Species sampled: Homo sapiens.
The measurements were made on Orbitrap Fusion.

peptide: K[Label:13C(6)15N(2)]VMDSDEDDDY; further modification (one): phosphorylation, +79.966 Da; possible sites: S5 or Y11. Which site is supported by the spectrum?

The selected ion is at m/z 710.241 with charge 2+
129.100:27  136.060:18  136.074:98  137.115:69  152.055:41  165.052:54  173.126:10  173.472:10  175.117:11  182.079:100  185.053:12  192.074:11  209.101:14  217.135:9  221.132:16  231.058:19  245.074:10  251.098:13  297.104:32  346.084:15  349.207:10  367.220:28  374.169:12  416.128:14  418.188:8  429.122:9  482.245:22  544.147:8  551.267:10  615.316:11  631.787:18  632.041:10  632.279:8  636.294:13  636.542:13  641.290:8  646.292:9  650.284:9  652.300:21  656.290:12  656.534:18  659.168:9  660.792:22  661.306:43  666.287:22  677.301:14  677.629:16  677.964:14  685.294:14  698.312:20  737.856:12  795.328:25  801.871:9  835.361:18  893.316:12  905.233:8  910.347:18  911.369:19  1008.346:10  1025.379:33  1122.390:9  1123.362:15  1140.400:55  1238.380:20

Assigned site S5: K[Label:13C(6)15N(2)]VMDS[Phospho]DEDDDY. The assignment to S5 agrees with y1 at 182.079, y2 at 297.104 and b10 at 1238.380, while the assignment to Y11 does not.

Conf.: 99%
Peak identities:
| m/z | ion |
|---|---|
| 182.08 | y1 +Y |
| 297.10 | y2 +D |
| 367.22 | b3 +K[Label:13C(6)15N(2)]VM |
| 482.25 | b4 +D |
| 893.32 | b7 +S[Phospho]DE |
| 1008.35 | b8 +D |
| 1123.36 | b9 +D |
| 1238.38 | b10 +D |
| 349.21 | b3-H2O |
| 551.27 | b5-H3PO4 |
| 666.29 | b6-H3PO4 |
| 795.33 | b7-H3PO4 |
| 910.35 | b8-H3PO4 |
| 1025.38 | b9-H3PO4 |
| 1140.40 | b10-H3PO4 |
| 346.08 | int. DDD |
| 136.07 | imm. Y |